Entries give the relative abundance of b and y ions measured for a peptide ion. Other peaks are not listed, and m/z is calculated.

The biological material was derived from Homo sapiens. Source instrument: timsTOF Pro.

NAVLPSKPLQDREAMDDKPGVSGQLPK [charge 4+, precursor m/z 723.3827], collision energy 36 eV
```
244.166,29 (y2)
285.156,88 (b3)
398.240,60 (b4)
441.756,63 (y9++)
505.803,62 (y10++)
563.317,62 (y11++)
629.362,74 (y6)
721.869,40 (y14++)
724.896,75 (b13++)
785.452,75 (y8)
825.935,100 (b15++)
864.441,63 (y16++)
882.504,30 (y9)
883.449,61 (b16++)
985.984,45 (y18++)
1010.599,6 (y10)
1053.536,46 (b19++)
1091.052,76 (y20++)
```

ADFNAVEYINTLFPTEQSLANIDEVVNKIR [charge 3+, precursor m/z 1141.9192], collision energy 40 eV
```
448.183,61 (b4)
519.220,60 (b5)
618.288,50 (b6)
635.859,81 (y11++)
747.331,80 (b7)
963.518,60 (y17++)
972.547,83 (y8)
1023.478,29 (b9)
1037.052,40 (y18++)
1093.594,45 (y19++)
1144.118,84 (y20++)
1257.682,100 (y22++)
1339.213,64 (y23++)
1403.735,58 (y24++)
1453.269,8 (y25++)
```

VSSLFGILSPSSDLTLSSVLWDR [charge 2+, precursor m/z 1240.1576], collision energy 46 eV
```
290.146,73 (y2)
387.224,100 (b4)
589.309,72 (y4)
775.410,86 (y6)
817.482,27 (b8)
862.442,11 (y7)
904.514,36 (b9)
1088.599,47 (b11)
```

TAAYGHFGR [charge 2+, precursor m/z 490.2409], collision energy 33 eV
```
244.129,68 (b3)
379.209,30 (y3)
516.268,9 (y4)
573.289,95 (y5)
601.273,82 (b6)
736.353,57 (y6)
807.390,100 (y7)
878.427,45 (y8)
```

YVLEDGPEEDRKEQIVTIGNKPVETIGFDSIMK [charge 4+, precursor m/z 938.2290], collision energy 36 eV
```
278.153,39 (y2)
376.223,60 (b3)
399.197,72 (y7++)
505.266,47 (b4)
593.296,45 (y5)
620.293,66 (b5)
620.318,65 (y11++)
797.386,56 (y7)
844.892,87 (b14++)
901.434,100 (b15++)
910.470,41 (y8)
925.490,42 (y17++)
1058.034,35 (b18++)
1336.682,41 (y12)
```

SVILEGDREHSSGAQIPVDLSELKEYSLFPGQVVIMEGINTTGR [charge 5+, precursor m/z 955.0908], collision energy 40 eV
```
489.737,39 (y9++)
546.279,64 (y10++)
595.814,30 (y11++)
612.304,39 (b11++)
661.363,32 (y6)
718.384,100 (y7)
783.879,50 (b15++)
786.414,51 (y15++)
840.421,41 (b16++)
847.427,29 (y8)
978.467,57 (y9)
995.995,29 (b19++)
1091.551,13 (y10)
1160.574,39 (b22++)
1190.620,20 (y11)
```

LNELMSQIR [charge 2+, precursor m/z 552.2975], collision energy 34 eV
```
228.134,78 (b2)
357.177,88 (b3)
416.262,45 (y3)
503.294,37 (y4)
634.334,100 (y5)
747.418,48 (y6)
876.461,88 (y7)
990.504,53 (y8)
```